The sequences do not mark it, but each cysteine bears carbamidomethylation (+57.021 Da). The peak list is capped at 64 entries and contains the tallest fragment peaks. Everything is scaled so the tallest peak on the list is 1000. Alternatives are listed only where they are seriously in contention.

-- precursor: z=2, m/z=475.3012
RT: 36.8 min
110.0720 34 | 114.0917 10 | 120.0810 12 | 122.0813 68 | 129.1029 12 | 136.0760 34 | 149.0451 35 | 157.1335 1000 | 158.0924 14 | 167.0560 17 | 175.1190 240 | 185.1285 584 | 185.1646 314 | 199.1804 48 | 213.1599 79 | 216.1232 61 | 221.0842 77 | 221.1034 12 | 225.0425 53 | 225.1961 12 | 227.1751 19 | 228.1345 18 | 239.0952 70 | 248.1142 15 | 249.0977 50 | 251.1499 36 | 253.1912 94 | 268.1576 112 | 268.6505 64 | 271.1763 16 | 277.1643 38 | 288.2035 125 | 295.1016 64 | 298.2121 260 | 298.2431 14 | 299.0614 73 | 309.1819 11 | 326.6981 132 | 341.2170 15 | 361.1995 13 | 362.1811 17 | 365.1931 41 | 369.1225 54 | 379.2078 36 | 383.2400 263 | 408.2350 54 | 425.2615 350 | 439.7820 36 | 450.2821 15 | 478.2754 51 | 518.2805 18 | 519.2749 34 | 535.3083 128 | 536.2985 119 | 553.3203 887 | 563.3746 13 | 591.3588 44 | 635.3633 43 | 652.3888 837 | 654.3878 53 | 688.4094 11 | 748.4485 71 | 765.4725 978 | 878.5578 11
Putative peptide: AILVQHLR
ID confidence: 99%
Modifications: none
Precursor error: +1.0 ppm
Backbone bonds with an ion: 7 of 7
Protein: Zinc finger protein 501 (ZNF501, Q96CX3)
Location: 91-98
Protein's organism: Homo sapiens
Peak labels: 157.1335 [a2], 765.4725 [y6], 553.3203 [y4], 652.3888 [y5], 185.1285 [b2], 425.2615 [y3], 185.1646 [internal LV-28], 383.2400 [y6(2+)], 298.2121 [b3], 175.1190 [y1], 326.6981 [y5(2+)], 535.3083 [y4-18], 288.2035 [y2], 536.2985 [y4-17], 213.1599 [internal LV], 748.4485 [y6-17], 268.6505 [y4-17(2+)], 408.2350 [y3-17], 478.2754 [internal LVQH], 199.1804 [internal IL-28], 635.3633 [y5-17], 365.1931 [internal VQH], 277.1643 [y4(2+)], 251.1499 [internal HL], 439.7820 [y7(2+)], 379.2078 [internal QHL], 110.0720 [H immonium], 227.1751 [internal IL], 228.1345 [internal VQ], 271.1763 [y2-17], 341.2170 [internal LVQ], 158.0924 [y1-17], 878.5578 [y7]

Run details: Species sampled: Homo sapiens. Proteins were subjected to digestion with trypsin. MS/MS fragmentation: HCD.